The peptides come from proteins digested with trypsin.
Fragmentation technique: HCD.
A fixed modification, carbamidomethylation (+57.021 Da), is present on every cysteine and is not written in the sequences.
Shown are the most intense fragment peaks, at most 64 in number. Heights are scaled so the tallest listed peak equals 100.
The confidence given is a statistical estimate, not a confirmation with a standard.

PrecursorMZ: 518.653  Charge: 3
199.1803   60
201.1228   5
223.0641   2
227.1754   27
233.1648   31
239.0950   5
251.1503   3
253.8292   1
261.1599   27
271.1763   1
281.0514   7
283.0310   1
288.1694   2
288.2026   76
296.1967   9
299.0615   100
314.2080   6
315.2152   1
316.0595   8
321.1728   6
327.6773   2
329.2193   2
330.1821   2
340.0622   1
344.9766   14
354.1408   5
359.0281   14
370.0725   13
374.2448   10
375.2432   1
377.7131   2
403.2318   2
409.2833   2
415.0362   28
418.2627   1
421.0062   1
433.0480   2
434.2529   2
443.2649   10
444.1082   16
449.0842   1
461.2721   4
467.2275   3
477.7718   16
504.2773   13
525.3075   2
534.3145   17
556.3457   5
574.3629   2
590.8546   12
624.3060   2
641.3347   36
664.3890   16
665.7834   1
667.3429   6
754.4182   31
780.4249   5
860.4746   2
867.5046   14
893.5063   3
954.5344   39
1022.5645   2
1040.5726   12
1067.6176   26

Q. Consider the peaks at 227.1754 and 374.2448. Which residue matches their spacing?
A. That is a gap of 147.0694, so it matches phenylalanine (F) (residue mass 147.0684).

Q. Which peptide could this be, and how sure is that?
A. LLFLLSLLHTDIR, probability 99%

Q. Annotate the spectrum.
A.
  199.1803 a2
  201.1228 int. LS
  227.1754 b2
  233.1648 int. LF-CO
  251.1503 int. LH
  261.1599 int. LF
  271.1763 y2-NH3
  288.2026 y2
  296.1967 int. LLS-H2O
  314.2080 int. LLS
  321.1728 y5^2+
  354.1408 int. HTD
  374.2448 b3
  377.7131 y6^2+
  403.2318 y3
  434.2529 y7^2+
  443.2649 y11^3+
  461.2721 int. FLLS
  467.2275 int. LHTD
  477.7718 y8^2+
  504.2773 y4
  525.3075 y9-H2O^2+
  534.3145 y9^2+
  590.8546 y10^2+
  624.3060 y5-NH3
  641.3347 y5
  664.3890 y11^2+
  754.4182 y6
  867.5046 y7
  954.5344 y8
  1067.6176 y9